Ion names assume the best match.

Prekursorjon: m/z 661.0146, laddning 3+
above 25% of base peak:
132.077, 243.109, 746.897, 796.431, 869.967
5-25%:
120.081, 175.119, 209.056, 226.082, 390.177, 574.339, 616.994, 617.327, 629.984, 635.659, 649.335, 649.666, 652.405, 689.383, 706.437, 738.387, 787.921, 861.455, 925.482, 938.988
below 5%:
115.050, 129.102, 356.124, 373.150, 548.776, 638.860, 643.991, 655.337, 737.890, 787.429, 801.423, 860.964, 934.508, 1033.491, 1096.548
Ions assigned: 120.08 is immonium F | 175.12 is y1 | 226.08 is b2-NH3 | 243.11 is b2 | 373.15 is b3-NH3 | 390.18 is b3 | 574.34 is y9^2+ | 638.86 is y10^2+ | 655.34 is precursor-NH3^3+ | 689.38 is y11^2+ | 706.44 is y5 | 737.89 is y12-H2O^2+ | 738.39 is y12-NH3^2+ | 746.90 is y12^2+ | 787.43 is y13-H2O^2+ | 787.92 is y13-NH3^2+ | 796.43 is y13^2+ | 860.96 is y14-H2O^2+ | 861.46 is y14-NH3^2+ | 869.97 is y14^2+ | 925.48 is y15-NH3^2+
Peptide: NQFVDTEGRIDKFQKR
Est. probability: 99%
Alternatives: none
Formula: C86H137N27O27 | Bonds covered: 8 of 15 | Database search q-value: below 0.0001 | Protein: 50S ribosomal protein L31 (Amuc_1430, B2UKX9) | Taxon: Akkermansia muciniphila | Measured neutral mass: 1980.022 Da | Order not shown by the fragments: N1-Q2, G8-D11, K12-K15

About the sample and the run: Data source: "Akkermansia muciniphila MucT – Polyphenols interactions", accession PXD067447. Sampled organism(s): Akkermansia muciniphila ATCC BAA-835. Recorded for this sample: strain: MucT (ATCC BAA-835); material: cells; medium: basal medium; treatment: vehicle control; time: 21 h. The digestion used trypsin. Recorded with HCD fragmentation (instrument: Orbitrap Exploris 480).